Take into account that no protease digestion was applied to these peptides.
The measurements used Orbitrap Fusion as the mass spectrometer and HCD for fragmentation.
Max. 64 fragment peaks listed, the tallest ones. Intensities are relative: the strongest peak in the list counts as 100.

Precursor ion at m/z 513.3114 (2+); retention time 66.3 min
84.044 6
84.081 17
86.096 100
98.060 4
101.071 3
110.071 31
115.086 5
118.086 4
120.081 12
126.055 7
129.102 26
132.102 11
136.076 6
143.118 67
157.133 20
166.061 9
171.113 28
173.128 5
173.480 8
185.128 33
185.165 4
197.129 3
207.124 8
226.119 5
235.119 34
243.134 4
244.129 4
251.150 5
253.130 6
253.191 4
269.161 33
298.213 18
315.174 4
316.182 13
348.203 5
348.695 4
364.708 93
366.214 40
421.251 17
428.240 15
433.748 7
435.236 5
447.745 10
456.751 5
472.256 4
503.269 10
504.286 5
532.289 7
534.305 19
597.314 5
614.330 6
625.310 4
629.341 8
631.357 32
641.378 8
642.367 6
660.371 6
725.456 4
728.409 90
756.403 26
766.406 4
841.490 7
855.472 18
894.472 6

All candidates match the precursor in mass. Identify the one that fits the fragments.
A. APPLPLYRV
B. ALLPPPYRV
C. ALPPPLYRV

B fits best. A count of matched b and y ions gives 1 for A, 10 for B and 4 for C.

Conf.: 99%
Matched peaks:
- y(1), 118.086
- y(4), 534.305
- y(5), 631.357
- y(5) 2+, 316.182
- y(6), 728.409
- y(6) 2+, 364.708
- y(7), 841.490
- y(7) 2+, 421.251
- b(2), 185.128
- b(3), 298.213
- y(5)-NH3, 614.330
- a(2), 157.133
- imm. L/I, 86.096
- imm. Y, 136.076